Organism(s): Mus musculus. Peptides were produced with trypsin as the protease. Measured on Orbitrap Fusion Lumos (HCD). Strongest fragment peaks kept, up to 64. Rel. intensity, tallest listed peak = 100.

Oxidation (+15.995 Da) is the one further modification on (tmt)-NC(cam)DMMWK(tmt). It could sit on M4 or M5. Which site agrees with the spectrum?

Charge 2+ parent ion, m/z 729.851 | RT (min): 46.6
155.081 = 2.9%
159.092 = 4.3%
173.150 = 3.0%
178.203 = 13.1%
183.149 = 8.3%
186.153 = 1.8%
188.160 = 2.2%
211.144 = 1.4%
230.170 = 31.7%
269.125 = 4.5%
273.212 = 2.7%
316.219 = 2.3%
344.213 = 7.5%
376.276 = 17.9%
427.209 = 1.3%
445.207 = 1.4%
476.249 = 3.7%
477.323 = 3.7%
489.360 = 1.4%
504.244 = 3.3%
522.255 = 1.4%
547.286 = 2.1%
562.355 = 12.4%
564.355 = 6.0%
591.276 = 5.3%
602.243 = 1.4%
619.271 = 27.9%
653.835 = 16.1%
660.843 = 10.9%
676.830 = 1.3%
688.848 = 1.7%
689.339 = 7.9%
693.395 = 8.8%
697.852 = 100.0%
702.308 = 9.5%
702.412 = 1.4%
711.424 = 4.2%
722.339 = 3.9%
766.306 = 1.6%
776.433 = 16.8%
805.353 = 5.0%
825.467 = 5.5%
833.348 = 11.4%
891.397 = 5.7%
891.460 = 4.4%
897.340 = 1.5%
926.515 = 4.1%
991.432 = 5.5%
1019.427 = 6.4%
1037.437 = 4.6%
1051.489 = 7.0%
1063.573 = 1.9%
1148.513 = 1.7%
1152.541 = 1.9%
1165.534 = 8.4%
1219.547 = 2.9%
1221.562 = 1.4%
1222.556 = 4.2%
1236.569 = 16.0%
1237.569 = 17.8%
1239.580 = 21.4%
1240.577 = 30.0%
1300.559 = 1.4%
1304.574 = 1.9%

y3 at 693.395 and b4 at 766.306: consistent with M4, not with M5. The location is M4: (tmt)-NC(cam)DM(ox)MWK(tmt).

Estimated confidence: 0.99
Assignments: [(159.092, "imm W"), (230.170, "whole tag"), (316.219, "a1"), (344.213, "b1"), (376.276, "y1"), (476.249, "a2"), (504.244, "b2"), (562.355, "y2"), (591.276, "a3"), (602.243, "b3-NH3"), (619.271, "b3"), (693.395, "y3"), (697.852, "prec-CH4SO^2"), (702.308, "b4-CH4SO"), (766.306, "b4"), (776.433, "y4-CH4SO"), (833.348, "b5-CH4SO"), (891.460, "y5-CH4SO"), (897.340, "b5"), (1019.427, "b6-CH4SO"), (1051.489, "y6-CH4SO")]